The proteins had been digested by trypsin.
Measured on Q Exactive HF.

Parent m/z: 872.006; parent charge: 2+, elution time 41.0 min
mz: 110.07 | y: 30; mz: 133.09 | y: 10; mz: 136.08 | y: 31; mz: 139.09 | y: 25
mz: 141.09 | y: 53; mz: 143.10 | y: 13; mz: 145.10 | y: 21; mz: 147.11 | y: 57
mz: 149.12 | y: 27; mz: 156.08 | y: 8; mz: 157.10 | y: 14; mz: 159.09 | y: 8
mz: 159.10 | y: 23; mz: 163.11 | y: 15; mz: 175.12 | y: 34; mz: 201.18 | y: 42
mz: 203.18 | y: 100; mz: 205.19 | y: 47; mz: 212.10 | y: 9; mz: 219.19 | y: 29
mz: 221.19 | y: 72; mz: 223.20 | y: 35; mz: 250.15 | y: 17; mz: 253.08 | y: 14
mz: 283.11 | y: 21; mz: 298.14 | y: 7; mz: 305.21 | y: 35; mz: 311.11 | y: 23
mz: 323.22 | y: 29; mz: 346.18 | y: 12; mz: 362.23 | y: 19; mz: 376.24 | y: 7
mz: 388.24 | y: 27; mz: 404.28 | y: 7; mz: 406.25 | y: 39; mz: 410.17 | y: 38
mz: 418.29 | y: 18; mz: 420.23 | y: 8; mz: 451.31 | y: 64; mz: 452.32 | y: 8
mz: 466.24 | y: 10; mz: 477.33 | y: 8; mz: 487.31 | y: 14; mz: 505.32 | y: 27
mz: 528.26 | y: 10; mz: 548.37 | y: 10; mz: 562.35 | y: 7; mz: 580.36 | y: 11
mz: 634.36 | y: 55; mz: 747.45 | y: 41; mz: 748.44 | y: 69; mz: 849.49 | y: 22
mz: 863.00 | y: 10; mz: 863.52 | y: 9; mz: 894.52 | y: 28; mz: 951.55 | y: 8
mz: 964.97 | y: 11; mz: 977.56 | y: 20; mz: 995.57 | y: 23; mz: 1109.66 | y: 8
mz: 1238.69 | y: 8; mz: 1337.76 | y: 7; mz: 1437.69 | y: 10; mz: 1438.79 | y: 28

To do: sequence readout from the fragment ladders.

At charge 2+, a precursor m/z of 872.006 gives a neutral mass of 1741.997 Da.

y-ion ladder, read starting at the C-terminus, from H2O plus a proton (19.018):
y1 451.31: +432.29 = K(+304.21)
y2 580.36: +129.05 = E
y4 748.44: +168.08 = possibly A + P
y5 849.49: +101.05 = T
y7 1109.66: +260.17 = possibly F + L/I
y8 1238.69: +129.03 = E
y9 1337.76: +99.07 = V
End of the y ladder to MH+: 405.24 = T with the terminal +304.21

b series, N-terminal residue first, counted from a proton (1.007):
b1 406.25: +405.24 = T with the terminal +304.21
b2 505.32: +99.07 = V
b3 634.36: +129.04 = E
b4 747.45: +113.09 = L/I
b5 894.52: +147.07 = F
b6 995.57: +101.05 = T

Combined: (itraq8)-TVELFT(168.08 Da)EK(itraq8). These steps give only the mass of each gap. L is written for L/I.

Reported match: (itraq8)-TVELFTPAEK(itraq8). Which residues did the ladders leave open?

PA accounts for the 168.08 gap (calc. 168.090).
Whole peptide: calculated 1742.008 Da, measured 1741.997.

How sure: 99%
Fragment ions: y1 (451.31), y2 (580.36), y4 (748.44), y5 (849.49), y7 (1109.66), y8 (1238.69), y9 (1337.76), b1 (406.25), b2 (505.32), b3 (634.36), b4 (747.45), b5 (894.52), b6 (995.57), y2-H2O (562.35), b2-H2O (487.31), b6-H2O (977.56), a2 (477.33), p-H2O(2+) (863.00), PAE internal (298.14), FTP internal (346.18)